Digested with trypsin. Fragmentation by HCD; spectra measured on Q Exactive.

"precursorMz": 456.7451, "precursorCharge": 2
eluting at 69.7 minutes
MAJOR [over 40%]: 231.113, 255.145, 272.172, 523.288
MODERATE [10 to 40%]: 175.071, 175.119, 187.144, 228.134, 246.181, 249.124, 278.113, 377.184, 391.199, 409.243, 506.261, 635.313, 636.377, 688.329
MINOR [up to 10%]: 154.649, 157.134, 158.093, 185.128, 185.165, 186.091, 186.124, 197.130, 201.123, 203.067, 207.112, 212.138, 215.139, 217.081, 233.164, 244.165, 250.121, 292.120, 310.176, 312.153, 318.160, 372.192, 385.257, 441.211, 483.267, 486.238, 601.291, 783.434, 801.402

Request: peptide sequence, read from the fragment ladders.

The 2+ precursor ion, m/z 456.7451, has neutral mass 911.476 Da.

Here is the y series, read from the C-terminus and starting from water plus a proton (19.018):
y2 246.181: +227.163 = maybe K + V; order not shown
y3 409.243: +163.062 = Y
y4 523.288: +114.045 = N
y5 636.377: +113.089 = L/I
y6 783.434: +147.057 = F
From the end of the y ladder to the whole peptide (MH+): 129.05 = E

Result: EFLNY[227.163 Da], incomplete where a mass is shown. Mass does not tell L from I, so L stands for either.

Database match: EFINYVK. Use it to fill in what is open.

227.163: VK, 227.163 by calculation
Its calculated mass is 911.475 Da, and the precursor gives 911.476.

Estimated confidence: confident
Fragment annotation: 246.18 y2, 249.12 a2, 310.18 y5-NH3²⁺, 372.19 b3-H2O, 377.18 int. NYV, 391.20 int. INY, 409.24 y3, 486.24 b4-H2O, 506.26 y4-NH3, 523.29 y4, 636.38 y5, 783.43 y6